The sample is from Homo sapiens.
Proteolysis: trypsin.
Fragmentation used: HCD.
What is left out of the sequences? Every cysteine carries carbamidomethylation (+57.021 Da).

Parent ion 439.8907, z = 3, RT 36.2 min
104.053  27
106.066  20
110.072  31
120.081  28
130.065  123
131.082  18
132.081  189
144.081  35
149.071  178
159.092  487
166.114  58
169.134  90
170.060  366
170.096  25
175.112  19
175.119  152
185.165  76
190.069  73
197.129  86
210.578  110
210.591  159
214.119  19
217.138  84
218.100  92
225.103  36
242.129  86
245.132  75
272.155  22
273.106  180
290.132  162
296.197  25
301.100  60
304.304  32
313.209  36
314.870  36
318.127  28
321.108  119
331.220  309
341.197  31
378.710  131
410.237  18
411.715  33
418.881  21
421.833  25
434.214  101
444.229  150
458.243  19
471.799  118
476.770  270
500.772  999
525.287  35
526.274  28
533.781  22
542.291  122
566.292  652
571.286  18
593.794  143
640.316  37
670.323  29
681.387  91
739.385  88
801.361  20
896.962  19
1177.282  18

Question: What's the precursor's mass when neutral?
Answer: Result 1316.650 Da; calc: (m/z − 1.00728) × 3.

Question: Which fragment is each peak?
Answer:
* 104.05 = imm(M)
* 159.09 = imm(W)
* 166.11 = y(2)++
* 175.12 = y(1)
* 214.12 = int VN
* 217.14 = int ML-CO
* 245.13 = int ML
* 272.16 = y(4)++
* 290.13 = a(2)
* 313.21 = y(2)-H2O
* 318.13 = b(2)
* 331.22 = y(2)
* 378.71 = y(6)++
* 434.21 = parent-NH3+++
* 444.23 = y(7)++
* 458.24 = int LMVN
* 500.77 = y(8)++
* 525.29 = y(4)-H2O
* 526.27 = y(4)-NH3
* 566.29 = y(9)++
* 640.32 = y(5)-NH3
* 739.39 = y(6)-NH3

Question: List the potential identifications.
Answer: WMLMVNPDRR (99%)